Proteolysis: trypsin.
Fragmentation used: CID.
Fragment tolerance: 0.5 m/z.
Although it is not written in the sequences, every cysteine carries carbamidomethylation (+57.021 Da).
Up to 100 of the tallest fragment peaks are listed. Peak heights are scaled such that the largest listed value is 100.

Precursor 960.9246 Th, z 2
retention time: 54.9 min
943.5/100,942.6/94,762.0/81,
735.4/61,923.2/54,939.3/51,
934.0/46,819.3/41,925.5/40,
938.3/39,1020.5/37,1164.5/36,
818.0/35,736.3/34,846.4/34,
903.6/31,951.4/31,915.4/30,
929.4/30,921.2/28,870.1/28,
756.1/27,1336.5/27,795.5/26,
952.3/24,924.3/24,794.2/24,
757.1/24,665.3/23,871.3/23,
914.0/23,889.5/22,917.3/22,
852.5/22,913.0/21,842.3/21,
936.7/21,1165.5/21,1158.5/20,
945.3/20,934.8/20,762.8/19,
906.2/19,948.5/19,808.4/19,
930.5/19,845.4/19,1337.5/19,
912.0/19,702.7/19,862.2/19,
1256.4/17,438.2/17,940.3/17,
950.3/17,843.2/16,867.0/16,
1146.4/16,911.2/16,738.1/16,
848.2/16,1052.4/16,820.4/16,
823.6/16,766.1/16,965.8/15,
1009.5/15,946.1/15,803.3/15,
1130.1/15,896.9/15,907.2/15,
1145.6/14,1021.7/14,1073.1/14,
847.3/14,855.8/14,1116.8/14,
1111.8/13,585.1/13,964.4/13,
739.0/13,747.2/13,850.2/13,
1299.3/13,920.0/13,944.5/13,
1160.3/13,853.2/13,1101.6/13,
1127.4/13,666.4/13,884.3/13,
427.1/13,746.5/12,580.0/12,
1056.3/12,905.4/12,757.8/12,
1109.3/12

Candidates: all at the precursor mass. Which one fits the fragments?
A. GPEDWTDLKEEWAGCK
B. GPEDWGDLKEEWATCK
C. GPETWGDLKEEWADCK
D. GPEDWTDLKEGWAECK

B fits best. The number of matched b and y ions is 6 for A, 13 for B, 3 for C and 6 for D.

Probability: 0.99
Peak labels: b5 at 585.1, y5 at 665.3, y5 isotope at 666.4, y12 2+ at 762.0, y6 at 794.2, y13 2+ at 819.3, b8 at 870.1, y7 at 923.2, y7 isotope at 924.3, precursor-H2O 2+ at 951.4, b10-H2O at 1109.3, b10 at 1127.4, y9 at 1164.5, y9 isotope at 1165.5, b11 at 1256.4, y11 at 1336.5, y11 isotope at 1337.5